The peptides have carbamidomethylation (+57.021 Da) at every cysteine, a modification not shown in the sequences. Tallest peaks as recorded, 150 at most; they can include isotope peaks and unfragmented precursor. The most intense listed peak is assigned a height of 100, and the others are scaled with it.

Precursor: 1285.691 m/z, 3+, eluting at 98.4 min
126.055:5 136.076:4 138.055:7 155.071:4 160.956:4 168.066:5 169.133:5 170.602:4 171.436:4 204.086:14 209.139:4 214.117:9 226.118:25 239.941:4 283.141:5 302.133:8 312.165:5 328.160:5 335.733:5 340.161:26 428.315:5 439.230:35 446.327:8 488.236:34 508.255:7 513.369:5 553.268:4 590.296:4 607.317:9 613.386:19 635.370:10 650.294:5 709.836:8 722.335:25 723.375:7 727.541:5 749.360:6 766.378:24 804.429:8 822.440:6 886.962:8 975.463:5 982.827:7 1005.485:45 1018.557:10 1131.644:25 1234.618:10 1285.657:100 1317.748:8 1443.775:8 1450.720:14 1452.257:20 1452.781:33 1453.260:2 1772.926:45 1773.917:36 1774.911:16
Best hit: [Carbamyl]-GLNPQNVSVPVIGGHSGVTIIPLISQTKPSVSFPEDK
P(correct): 0.35
Runners-up: none found
Interpreted peaks:
  488.236 y_4
  722.335 y_6
  1005.485 y_9
  1234.618 y_11
  1772.926 y_16
  886.962 y_16²⁺
  214.117 b_2
  328.160 b_3
  553.268 b_5
  766.378 b_7
  1443.775 y_28-NH3²⁺
  650.294 b_6-NH3
  749.360 b_7-NH3
  340.161 internal-NPQ
  439.230 internal-PQNV
  1773.917 y_16 13C
  1774.911 y_16 13C2

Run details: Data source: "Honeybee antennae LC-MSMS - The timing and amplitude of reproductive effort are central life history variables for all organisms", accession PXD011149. Sample origin: Apis mellifera. The study asks why honey bees selected for royal jelly production raise far more queens, focusing on sensory differences in nurse bees. Antennal proteomes of nurse bees from unselected Italian bees and royal jelly bees (3 colonies each) were compared by label-free quantification. Nurse bee antennae homogenized in liquid nitrogen, urea/thiourea/CHAPS lysis, trypsin digestion, high pH reversed-phase fractionation into 7 fractions; nano-LC-MS/MS on Q Exactive HF with EASY-nLC 1200; label-free quantification in PEAKS. The digestion used trypsin.